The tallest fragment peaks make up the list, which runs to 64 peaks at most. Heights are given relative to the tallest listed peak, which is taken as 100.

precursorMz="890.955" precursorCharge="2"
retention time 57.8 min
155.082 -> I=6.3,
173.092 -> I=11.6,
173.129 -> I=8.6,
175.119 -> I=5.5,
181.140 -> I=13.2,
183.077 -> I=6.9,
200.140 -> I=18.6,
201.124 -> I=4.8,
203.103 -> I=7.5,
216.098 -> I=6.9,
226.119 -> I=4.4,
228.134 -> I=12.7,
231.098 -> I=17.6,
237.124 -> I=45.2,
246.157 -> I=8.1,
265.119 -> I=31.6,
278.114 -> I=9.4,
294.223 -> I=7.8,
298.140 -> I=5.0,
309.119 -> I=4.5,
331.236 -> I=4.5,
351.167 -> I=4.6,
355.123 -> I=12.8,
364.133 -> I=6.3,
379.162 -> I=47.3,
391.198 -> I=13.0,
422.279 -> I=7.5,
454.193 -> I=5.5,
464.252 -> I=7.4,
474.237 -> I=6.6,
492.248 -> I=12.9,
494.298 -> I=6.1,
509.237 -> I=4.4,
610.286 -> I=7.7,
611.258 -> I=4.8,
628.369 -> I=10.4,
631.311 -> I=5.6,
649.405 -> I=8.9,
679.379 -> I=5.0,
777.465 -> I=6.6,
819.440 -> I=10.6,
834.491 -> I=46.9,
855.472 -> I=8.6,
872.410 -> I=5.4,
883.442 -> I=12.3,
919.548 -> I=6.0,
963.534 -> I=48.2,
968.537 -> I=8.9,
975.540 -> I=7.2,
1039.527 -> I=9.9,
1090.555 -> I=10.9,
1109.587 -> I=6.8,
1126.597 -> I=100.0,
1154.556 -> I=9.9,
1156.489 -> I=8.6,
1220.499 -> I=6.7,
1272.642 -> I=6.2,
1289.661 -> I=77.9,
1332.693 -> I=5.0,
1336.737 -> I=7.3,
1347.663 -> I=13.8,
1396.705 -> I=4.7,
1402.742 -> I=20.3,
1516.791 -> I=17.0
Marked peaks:
* 181.14 = y1+ +R[Label:13C(6)]
* 294.22 = y2+ +L
* 422.28 = y3+ +Q
* 649.41 = y5+ +NL
* 777.47 = y6+ +Q
* 834.49 = y7+ +G
* 963.53 = y8+ +E
* 1126.60 = y9+ +Y
* 1289.66 = y10+ +Y
* 1402.74 = y11+ +L
* 1516.79 = y12+ +N
* 265.12 = b2+ +TY
* 379.16 = b3+ +N
* 492.25 = b4+ +L
* 1272.64 = y10-NH3+
* 474.24 = b4-H2O+
* 237.12 = a2+
* 351.17 = a3+
* 464.25 = a4+
* 200.14 = int NL-CO
* 228.13 = int NL
* 278.11 = int YN
* 391.20 = int YNL
Best hit: TYNLYYEGQNLQLR[Label:13C(6)], 99%
Mods: a heavy SILAC label on R14 | Elemental formula: C74[13C]6H119N21O25 | Calculated monoisotopic mass: 1779.8887 Da | Intensity explained: 65% | Bond coverage: 11 of 13 | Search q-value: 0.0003 | Precursor neutral mass: 1779.895 Da | Stretches of unproven order: T1-Y2, N10-L11

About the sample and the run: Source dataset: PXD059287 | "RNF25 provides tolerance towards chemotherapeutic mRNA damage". The sample was sourced from Homo sapiens. The sample: strain: HAP1; material: cells; dose: 5 µM; time: 4 hours; extract: diGly (ubiquitin remnant) peptide enrichment. Protein cleavage by trypsin. Measured on Q Exactive Plus (HCD).